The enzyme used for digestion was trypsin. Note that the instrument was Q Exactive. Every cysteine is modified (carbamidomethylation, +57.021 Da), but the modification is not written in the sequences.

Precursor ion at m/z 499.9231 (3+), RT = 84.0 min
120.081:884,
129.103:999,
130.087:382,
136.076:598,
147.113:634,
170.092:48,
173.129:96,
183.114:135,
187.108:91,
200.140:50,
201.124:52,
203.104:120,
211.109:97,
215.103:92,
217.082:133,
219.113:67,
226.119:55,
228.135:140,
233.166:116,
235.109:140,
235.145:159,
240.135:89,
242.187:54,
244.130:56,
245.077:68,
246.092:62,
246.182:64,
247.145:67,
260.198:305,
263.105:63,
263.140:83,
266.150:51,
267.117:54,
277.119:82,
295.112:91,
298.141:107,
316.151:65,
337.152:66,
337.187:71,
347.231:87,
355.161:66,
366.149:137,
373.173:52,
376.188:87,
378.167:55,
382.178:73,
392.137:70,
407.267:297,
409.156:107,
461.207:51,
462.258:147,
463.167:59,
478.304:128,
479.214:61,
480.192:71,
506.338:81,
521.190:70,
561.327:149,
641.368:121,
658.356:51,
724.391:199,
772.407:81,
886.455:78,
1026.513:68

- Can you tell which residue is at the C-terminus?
  Lysine [K].

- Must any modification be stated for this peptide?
  Modifications to report: none.

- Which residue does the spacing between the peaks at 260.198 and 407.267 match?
  Here the gap is 147.069, a match for phenylalanine (F) with its residue mass of 147.068.

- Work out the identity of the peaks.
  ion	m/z
y1 +K	147.113
y2 +I	260.198
y3 +F	407.267
y4 +V	506.338
y8	1026.513
b2 +VD	215.103
y1-H2O	129.103
y1-NH3	130.087
y2-H2O	242.187
a2	187.108
a3	316.151
internal-DEK-H2O	355.161
internal-DEK	373.173
internal-FEV	376.188
internal-DEFE	521.190
immonium F	120.081

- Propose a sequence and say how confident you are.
  VDEKDEFEVFIK, probability 99%

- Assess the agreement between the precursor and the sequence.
  Theoretical m/z 499.9206; mass error +5.1 ppm.

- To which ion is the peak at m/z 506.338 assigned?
  What appears at m/z 506.338 is y4, namely the last 4 residues (VFIK), charge 1+.